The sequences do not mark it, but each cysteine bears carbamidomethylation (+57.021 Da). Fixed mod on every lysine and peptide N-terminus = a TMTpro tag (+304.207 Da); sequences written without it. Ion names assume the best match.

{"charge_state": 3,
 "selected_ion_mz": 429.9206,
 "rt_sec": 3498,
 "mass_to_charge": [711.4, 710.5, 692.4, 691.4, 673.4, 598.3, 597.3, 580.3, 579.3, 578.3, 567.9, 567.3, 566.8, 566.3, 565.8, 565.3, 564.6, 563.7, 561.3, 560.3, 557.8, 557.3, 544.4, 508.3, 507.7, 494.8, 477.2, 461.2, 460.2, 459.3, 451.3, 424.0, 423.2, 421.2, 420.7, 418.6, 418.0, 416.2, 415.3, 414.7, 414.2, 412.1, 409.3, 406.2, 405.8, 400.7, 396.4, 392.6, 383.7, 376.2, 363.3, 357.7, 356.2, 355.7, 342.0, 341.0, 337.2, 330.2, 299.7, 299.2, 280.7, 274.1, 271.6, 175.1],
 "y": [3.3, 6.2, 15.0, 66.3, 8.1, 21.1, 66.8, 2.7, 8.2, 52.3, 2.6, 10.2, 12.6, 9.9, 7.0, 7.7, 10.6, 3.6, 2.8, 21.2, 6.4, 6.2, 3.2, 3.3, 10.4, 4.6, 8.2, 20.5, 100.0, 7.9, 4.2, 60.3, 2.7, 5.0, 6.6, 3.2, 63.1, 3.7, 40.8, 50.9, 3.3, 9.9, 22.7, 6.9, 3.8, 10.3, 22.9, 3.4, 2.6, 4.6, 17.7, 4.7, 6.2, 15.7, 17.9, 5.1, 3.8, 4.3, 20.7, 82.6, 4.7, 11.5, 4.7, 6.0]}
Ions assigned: 175.1 -> y1, 274.1 -> y2, 299.2 -> y4(2+), 355.7 -> y5(2+), 376.2 -> b1, 414.7 -> b5(2+), 424.0 -> p-H2O(3+), 459.3 -> b2-H2O, 460.2 -> y3, 461.2 -> y3 M+1, 477.2 -> b2, 507.7 -> b6(2+), 557.3 -> b7(2+), 560.3 -> b3-H2O, 561.3 -> b3-H2O M+1, 578.3 -> b3, 579.3 -> b3 M+1, 597.3 -> y4, 598.3 -> y4 M+1, 673.4 -> b4-H2O, 691.4 -> b4, 692.4 -> b4 M+1, 710.5 -> y5, 711.4 -> y5 M+1
Match: ATTLHWVR (prob. 0.99)
Calculated mass: 1286.7420 Da; Intensity explained: 63%; Bond coverage: 7 of 7; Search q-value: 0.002; Cleavage: one end was not made by the enzyme; Residues the ladder does not order: none

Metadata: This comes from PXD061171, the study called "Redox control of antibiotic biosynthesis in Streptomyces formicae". Species sampled: Streptomyces formicae. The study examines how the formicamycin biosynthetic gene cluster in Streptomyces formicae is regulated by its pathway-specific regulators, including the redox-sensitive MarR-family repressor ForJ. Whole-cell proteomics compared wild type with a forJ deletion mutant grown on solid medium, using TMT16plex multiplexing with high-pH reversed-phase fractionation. Conditions of this sample: material: whole-cell biomass; medium: SFM agar; time: 5 days growth. The enzyme used for digestion was trypsin. The mass spectrometer used was Orbitrap Eclipse, with CID as the fragmentation method. Low-resolution MS/MS; allow 0.5 m/z on fragment masses.